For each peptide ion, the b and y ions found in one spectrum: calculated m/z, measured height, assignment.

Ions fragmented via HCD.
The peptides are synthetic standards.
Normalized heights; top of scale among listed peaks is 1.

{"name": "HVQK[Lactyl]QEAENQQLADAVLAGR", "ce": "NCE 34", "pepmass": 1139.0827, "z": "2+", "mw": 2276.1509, "mass": [175.119,232.140,237.135,303.178,365.193,416.262,565.309,586.367,693.368,701.394,772.431,822.410,885.515,1013.574,1022.490,1141.632,1255.675,1384.718,1455.755,1584.798,1912.972], "rel": [0.22,0.29,0.90,0.31,0.18,0.35,0.35,1.00,0.16,0.15,0.34,0.23,0.19,0.16,0.15,0.13,0.21,0.20,0.30,0.23,0.12], "annotation": ["y1","y2","b2","y3","b3","y4","b4","y6","b5","y7","y8","b6","y9","y10","b8","y11","y12","y13","y14","y15","y17"]}

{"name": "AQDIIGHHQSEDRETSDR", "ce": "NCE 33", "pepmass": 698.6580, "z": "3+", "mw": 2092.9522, "mass": [175.119,200.103,315.130,680.298,777.338,833.880,890.422,947.936], "rel": [0.46,0.51,0.91,0.30,1.00,0.74,0.27,0.82], "annotation": ["y1","b2","b3","y11^2","y13^2","y14^2","y15^2","y16^2"]}

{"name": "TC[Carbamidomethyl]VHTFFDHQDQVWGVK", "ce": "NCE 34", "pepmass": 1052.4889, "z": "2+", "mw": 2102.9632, "mass": [147.113,246.181,262.086,303.203,361.154,489.282,498.213,573.245,599.261,694.788,716.409,758.817,808.352,831.436,959.495,1096.553,1211.580,1516.627], "rel": [0.69,0.37,1.00,0.88,0.16,0.98,0.71,0.20,0.56,0.30,0.25,0.34,0.22,0.20,0.23,0.31,0.24,0.20], "annotation": ["y1","y2","b2","y3","b3","y4","b4","b9^2","b5","b11^2","y6","b12^2","b13^2","y7","y8","y9","y10","b12"]}